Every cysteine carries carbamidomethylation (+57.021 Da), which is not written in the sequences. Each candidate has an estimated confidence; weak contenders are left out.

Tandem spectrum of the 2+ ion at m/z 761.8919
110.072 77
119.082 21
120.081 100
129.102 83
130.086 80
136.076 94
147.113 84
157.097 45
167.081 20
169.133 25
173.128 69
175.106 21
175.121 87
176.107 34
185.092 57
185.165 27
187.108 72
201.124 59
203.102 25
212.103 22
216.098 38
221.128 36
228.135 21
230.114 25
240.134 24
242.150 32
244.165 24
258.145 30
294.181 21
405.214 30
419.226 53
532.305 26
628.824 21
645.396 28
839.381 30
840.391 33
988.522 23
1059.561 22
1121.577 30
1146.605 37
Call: FTQSADEVLLSGQK (prob. 0.99)
Modifications: none; Chemical formula: C66H107N17O24; Monoisotopic mass: 1521.7675 Da; Explained intensity: 37%; Cleavages seen: 7 of 13; Observed mass: 1521.769 Da; Residues the ladder does not order: F1-Q3, D6-V8, S11-Q13
Matched peaks: 120.081 imm F, 129.102 y1-18, 130.086 y1-17, 147.113 y1, 221.128 a2, 258.145 y2-17, 419.226 y4, 532.305 y5, 628.824 y12-18^2, 645.396 y6, 988.522 y9, 1059.561 y10, 1146.605 y11

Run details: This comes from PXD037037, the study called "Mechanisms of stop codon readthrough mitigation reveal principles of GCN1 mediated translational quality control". Organisms in this study: Caenorhabditis elegans and Homo sapiens. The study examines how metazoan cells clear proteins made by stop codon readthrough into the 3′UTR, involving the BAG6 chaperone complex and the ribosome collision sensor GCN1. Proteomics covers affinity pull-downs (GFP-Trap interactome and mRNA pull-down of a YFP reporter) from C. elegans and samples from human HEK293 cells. The proteins had been digested by trypsin. Fragmentation was carried out by HCD, with Q Exactive HF as the instrument.